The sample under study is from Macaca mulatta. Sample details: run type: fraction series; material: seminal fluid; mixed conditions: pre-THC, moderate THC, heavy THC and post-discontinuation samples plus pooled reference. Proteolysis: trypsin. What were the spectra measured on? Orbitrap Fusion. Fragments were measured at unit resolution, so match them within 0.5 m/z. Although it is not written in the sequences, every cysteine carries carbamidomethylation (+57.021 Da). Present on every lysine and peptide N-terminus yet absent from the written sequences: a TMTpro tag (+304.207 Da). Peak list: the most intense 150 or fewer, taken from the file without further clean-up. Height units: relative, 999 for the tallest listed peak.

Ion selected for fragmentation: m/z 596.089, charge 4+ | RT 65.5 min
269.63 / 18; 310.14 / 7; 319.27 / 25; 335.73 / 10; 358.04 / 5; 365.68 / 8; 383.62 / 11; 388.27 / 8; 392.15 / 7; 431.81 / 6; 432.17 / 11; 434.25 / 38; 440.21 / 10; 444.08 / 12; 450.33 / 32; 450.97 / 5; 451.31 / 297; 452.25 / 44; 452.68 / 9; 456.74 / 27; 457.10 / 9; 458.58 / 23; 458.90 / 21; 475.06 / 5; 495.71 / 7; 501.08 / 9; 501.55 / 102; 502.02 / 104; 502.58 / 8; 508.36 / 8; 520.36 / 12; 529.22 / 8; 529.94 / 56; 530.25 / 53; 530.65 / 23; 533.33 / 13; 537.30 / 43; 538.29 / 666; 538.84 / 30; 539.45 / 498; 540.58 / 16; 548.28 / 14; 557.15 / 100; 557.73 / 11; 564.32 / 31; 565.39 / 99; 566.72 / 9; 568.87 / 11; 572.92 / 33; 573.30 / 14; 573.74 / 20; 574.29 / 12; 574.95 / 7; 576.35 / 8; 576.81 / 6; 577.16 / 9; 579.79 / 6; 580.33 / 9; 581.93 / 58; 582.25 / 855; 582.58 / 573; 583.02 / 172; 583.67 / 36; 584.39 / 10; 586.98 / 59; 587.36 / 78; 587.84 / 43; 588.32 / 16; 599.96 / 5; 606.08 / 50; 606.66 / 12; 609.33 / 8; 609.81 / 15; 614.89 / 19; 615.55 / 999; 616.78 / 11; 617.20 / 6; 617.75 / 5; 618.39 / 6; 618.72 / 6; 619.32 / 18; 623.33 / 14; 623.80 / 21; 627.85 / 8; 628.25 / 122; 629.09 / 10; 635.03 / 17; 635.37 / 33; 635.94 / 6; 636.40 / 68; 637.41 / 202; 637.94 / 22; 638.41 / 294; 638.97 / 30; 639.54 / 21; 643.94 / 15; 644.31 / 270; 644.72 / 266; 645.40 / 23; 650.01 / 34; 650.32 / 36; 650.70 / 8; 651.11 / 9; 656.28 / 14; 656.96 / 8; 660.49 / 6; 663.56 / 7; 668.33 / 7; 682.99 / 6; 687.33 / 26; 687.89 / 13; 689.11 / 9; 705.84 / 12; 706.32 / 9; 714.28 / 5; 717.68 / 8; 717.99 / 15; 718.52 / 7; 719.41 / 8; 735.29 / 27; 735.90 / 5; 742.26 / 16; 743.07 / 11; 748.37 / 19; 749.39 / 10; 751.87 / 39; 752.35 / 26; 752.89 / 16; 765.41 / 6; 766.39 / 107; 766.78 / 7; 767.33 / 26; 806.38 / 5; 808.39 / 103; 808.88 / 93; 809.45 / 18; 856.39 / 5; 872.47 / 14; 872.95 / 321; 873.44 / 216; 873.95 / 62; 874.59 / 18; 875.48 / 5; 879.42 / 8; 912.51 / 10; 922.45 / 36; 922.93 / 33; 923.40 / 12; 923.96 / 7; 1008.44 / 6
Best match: EVHLEPHVQEIEVSK
Reliability: confident, 99%
PTMs: only the fixed ones
Molecular formula: C94[13C]14H175N23[15N]4O32
Monoisotopic mass: 2380.3248 Da
Matched intensity: 43%
Cleavages seen: 5 of 14
Source protein: Plasminogen (PLG, P12545)
Species: Macaca mulatta
Observed mass: 2380.327 Da
Residues whose order the peaks leave open: E1-E10
Interpreted peaks: y1 at 451.31 | y1 13C at 452.25 | b10 3+ at 502.02 | y2 at 538.29 | b12 3+ at 582.25 | b13 3+ at 615.55 | y3 at 637.41 | b10 2+ at 751.87 | y4 at 766.39 | b11 2+ at 808.39 | b12 2+ at 872.95 | b13 2+ at 922.45